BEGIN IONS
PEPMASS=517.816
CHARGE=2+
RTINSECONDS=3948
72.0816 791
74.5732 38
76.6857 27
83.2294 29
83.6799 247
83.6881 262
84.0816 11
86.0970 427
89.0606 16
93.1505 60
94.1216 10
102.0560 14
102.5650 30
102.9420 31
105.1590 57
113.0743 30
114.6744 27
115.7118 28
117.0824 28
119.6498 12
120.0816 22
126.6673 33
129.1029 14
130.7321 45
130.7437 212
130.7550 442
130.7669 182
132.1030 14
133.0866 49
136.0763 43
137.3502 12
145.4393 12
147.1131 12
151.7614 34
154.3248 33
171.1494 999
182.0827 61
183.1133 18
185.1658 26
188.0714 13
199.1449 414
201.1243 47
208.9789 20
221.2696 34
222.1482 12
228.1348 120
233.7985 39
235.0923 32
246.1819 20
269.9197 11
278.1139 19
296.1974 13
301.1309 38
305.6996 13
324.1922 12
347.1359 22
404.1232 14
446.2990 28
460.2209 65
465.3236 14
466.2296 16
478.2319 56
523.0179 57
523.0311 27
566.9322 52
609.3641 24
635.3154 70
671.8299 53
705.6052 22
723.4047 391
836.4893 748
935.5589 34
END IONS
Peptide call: VVINYSIVK
Reliability: firm, 99%
Mods: none | Formula: C49H83N11O13 | Calculated mass: 1033.6172 Da | Share of listed intensity explained: 60% | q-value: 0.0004 | Organism: Homo sapiens
Explained peaks: immonium V 72.0816, immonium K-NH3 84.0816, immonium L/I 86.0970, y1-H2O 129.1029, immonium Y 136.0763, y1 147.1131, a2 171.1494, int. SI-H2O 183.1133, b2 199.1449, int. SI 201.1243, int. IN 228.1348, y2 246.1819, int. NY 278.1139, y4 446.2990, int. INYS 478.2319, y5 609.3641, y6 723.4047, y7 836.4893, y8 935.5589

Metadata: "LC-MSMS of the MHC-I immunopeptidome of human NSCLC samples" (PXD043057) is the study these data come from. Sample organism: Homo sapiens. No protease step here; the peptides were measured undigested. The peptides were measured on orbitrap.